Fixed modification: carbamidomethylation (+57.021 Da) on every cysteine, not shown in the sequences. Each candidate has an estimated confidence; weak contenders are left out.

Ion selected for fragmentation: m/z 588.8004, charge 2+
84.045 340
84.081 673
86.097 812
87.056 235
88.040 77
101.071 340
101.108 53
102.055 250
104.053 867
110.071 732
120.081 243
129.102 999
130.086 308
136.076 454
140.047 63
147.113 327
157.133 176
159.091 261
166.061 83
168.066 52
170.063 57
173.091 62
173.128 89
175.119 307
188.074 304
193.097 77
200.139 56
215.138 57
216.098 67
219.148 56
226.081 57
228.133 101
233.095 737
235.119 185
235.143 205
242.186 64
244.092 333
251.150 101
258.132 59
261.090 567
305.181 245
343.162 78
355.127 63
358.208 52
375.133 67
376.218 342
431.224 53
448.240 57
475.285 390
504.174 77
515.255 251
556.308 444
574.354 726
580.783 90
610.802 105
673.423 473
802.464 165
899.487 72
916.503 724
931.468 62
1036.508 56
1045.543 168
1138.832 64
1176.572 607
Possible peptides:
1. MENEVVVAGTK [99%]
PTMs: none; Monoisotopic mass: 1175.5856 Da; Precursor mass error: +0.5 ppm; Backbone bonds with an ion: 9 of 10; Protein match: Rac GTPase-activating protein 1-like (NEMVEDRAFT_v1g238395, A7RHX5); Protein's organism: Nematostella vectensis; Precursor neutral mass: 1175.586 Da
Identified fragments: {"imm. E-H2O": 84.045, "imm. K-NH3": 84.081, "imm. N": 87.056, "imm. K": 101.108, "imm. E": 102.055, "imm. M": 104.053, "y1-H2O": 129.102, "y1-NH3": 130.086, "y1": 147.113, "int(VAG)": 228.133, "a2": 233.095, "b2": 261.090, "y3": 305.181, "int(NEV)": 343.162, "y4-H2O": 358.208, "b3": 375.133, "y4": 376.218, "y5": 475.285, "b4": 504.174, "y6": 574.354, "y7": 673.423, "y8": 802.464, "y9-NH3": 899.487, "y9": 916.503, "y10": 1045.543}

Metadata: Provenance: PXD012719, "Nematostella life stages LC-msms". Taxonomy: Nematostella vectensis. Cleavage enzyme: trypsin. Tandem mass spectra were obtained on Q Exactive. Processing: isotope clusters collapsed and converted to charge 1; other peaks left as measured.